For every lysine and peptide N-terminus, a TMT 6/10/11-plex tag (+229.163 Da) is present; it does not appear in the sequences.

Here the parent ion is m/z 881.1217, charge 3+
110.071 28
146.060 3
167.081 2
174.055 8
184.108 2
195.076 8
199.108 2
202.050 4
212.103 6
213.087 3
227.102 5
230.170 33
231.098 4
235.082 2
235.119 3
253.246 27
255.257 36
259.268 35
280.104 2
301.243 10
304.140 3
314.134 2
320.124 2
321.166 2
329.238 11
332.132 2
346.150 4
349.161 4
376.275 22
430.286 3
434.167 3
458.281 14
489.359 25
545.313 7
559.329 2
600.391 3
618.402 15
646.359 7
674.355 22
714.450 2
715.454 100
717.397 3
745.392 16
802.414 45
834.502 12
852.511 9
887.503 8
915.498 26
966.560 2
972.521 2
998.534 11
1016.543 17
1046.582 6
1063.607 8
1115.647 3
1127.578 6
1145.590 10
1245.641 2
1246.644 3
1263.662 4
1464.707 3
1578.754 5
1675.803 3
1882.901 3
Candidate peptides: {"VESEAGLTETW(+31.99)NPNHPELK": "90%"}
Calculated mass: 2640.3437 Da
Residues the ladder does not order: none
Matched peaks:
mz,ion
715.454,y4
802.414,b6
230.170,tag ion
110.071,imm. H
915.498,b7
489.359,y2
674.355,b4
376.275,y1
1016.543,b8
745.392,b5
618.402,y3
458.281,b2
834.502,y5-H2O
329.238,b1
998.534,b8-H2O
1145.590,b9
301.243,a1
852.511,y5
1063.607,y7
887.503,a7
646.359,a4
545.313,b3
212.103,int(NP)
1046.582,y7-NH3
1127.578,b9-H2O
1578.754,b12
227.102,int(PE)
349.161,int(PNH)
231.098,int(TE)
1675.803,b13
235.119,int(HP)
1464.707,b11
430.286,a2
434.167,int(TW(+31.99)N)
1246.644,b10
600.391,y3-H2O
717.397,a5
213.087,int(TE-H2O)
320.124,int(TW(+31.99))
199.108,int(PE-CO)
966.560,y6
184.108,int(NP-CO)

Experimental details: Sample species: Lathyrus oleraceus subsp. oleraceus. Recorded for this sample: material: seed protein isolate. Proteins were cut into peptides with trypsin. MS instrument: Q Exactive.